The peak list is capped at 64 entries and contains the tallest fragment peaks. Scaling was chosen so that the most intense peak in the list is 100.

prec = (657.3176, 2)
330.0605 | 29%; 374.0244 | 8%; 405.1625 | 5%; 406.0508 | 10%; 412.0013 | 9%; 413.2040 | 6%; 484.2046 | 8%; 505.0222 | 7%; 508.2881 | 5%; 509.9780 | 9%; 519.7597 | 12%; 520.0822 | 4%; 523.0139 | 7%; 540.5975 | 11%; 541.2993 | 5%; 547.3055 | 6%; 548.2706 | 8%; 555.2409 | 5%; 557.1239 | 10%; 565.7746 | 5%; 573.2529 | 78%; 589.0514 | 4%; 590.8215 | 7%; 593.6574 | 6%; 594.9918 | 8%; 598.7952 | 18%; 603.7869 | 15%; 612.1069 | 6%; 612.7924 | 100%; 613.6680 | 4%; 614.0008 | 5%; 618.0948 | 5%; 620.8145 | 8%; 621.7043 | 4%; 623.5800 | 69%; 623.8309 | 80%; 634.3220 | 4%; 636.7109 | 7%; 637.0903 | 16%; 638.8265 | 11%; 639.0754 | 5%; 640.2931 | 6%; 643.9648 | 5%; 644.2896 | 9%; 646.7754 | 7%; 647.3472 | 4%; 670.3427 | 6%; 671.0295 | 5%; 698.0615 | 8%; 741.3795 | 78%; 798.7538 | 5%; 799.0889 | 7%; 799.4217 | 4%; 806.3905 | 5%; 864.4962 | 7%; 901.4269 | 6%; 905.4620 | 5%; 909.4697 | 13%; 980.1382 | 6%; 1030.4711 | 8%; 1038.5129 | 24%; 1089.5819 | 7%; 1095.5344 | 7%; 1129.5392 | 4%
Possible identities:
1) SPVEKEAPAEGEA (very strong, 99%)
PTMs: none; Elemental formula: C55H88N14O23; Source protein: Myristoylated alanine-rich C-kinase substrate (MARCKS, P29966); Organism: Homo sapiens; Measured neutral mass: 1312.621 Da
Interpreted peaks: 405.1625 (y4), 413.2040 (b4), 484.2046 (PAEGE internal), 519.7597 (b10++), 541.2993 (b5), 548.2706 (b11++), 555.2409 (y6-H2O), 573.2529 (y6), 603.7869 (b12-H2O++), 612.7924 (b12++), 644.2896 (y7), 670.3427 (b6), 741.3795 (b7), 901.4269 (y9), 909.4697 (b9), 1030.4711 (y10), 1038.5129 (b10), 1095.5344 (b11), 1129.5392 (y11)

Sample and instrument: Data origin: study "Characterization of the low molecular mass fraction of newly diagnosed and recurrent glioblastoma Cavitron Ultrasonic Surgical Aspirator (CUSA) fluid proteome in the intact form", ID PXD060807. Species sampled: Homo sapiens. Recorded for this sample: material: CUSA fluid from 5-ALA negative periphery; clinical group: newly diagnosed glioblastoma; extract: <10 kDa filtrate, intact peptides (FASP); pooling: pooled across patients. Note that the peptides were measured with no protease digestion. The instrument in this experiment was LTQ Orbitrap Elite.